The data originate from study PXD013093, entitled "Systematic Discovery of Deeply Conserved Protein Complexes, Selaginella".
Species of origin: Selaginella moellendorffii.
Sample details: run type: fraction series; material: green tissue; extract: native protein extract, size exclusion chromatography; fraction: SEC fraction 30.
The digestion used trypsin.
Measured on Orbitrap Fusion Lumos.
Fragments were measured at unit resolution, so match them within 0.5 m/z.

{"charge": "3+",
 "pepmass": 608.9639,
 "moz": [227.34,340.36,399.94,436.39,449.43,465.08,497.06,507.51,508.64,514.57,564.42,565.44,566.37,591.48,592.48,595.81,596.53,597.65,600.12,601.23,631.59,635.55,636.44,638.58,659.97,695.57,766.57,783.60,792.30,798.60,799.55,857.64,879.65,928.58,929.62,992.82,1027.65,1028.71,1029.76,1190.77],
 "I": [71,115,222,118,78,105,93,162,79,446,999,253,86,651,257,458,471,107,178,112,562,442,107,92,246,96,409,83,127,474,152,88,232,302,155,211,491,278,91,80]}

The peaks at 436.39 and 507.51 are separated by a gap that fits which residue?
A difference of 71.12 is observed; it matches alanine (A), residue mass 71.04.

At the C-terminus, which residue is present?
R, arginine.

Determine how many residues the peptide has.
It has 17 residues.

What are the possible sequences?
IEEELGDAAVYAGANFR
Match probability: 0.99

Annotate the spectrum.
399.94 y7(2+); 436.39 y3; 449.43 y8(2+); 465.08 b9(2+); 507.51 y4; 514.57 b10(2+); 564.42 y5; 565.44 y5 13C; 595.81 b11(2+); 631.59 b12(2+); 635.55 y6; 636.44 y6 13C; 659.97 b13(2+); 695.57 b14(2+); 792.30 y15(2+); 798.60 y7; 799.55 y7 13C; 857.64 b8; 928.58 b9; 929.62 b9 13C; 1027.65 b10; 1028.71 b10 13C; 1190.77 b11

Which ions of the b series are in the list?
b8, b9, b10, b11, b12, b13 and b14.

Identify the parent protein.
phosphopyruvate hydratase (SELMODRAFT_120189, D8SMH9), residues 424 to 440; the same sequence is also encoded elsewhere (other genes: 1).